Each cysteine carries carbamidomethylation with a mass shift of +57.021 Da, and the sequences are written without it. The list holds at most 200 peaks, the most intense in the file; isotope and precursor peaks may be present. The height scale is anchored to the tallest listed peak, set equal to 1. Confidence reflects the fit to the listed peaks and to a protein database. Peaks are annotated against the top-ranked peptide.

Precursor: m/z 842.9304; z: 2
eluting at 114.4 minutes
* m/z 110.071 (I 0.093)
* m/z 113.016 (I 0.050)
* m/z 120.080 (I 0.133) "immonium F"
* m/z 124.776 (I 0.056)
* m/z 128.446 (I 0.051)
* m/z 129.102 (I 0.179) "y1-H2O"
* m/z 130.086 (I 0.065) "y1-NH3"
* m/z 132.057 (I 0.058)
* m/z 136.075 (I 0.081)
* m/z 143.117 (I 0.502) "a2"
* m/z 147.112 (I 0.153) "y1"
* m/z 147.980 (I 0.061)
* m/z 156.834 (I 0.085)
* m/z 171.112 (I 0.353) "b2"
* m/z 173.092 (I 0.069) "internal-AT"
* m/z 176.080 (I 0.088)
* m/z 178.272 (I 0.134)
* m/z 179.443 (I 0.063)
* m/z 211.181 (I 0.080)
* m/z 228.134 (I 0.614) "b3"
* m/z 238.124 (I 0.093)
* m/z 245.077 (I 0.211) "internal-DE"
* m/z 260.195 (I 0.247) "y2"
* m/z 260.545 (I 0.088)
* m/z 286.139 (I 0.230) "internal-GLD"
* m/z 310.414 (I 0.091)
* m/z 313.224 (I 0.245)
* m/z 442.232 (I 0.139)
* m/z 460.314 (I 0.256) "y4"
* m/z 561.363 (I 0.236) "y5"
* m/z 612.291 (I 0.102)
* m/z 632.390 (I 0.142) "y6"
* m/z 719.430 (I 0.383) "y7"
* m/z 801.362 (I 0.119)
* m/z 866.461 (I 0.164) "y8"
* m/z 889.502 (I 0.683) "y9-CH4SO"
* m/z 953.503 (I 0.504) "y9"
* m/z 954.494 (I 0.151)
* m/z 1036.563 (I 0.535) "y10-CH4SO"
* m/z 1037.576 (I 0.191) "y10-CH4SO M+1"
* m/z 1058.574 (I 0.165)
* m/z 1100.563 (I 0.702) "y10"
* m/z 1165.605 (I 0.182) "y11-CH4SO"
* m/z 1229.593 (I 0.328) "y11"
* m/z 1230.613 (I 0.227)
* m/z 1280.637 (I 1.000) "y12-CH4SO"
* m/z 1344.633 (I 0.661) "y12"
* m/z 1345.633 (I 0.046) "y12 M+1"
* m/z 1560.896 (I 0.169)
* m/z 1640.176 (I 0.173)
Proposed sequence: GLGLDEFSM[Oxidation]SATSILK - 0.99
PTMs: oxidation on M9
Chemical formula: C73H121N17O26S
Error: +4.3 ppm
Bond coverage: 13 of 15
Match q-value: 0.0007
Cleavage: one end was not made by the enzyme
Stretches of unproven order: G1-L2, S13-I14

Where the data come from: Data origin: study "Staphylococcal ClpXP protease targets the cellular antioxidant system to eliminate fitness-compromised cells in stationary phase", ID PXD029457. Sampled organism(s): Staphylococcus aureus. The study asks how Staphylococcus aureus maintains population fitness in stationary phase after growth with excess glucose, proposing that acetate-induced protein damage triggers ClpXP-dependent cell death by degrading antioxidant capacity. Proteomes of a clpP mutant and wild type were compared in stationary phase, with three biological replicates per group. The proteins underwent trypsin digestion. MS/MS acquired on Orbitrap Fusion Lumos.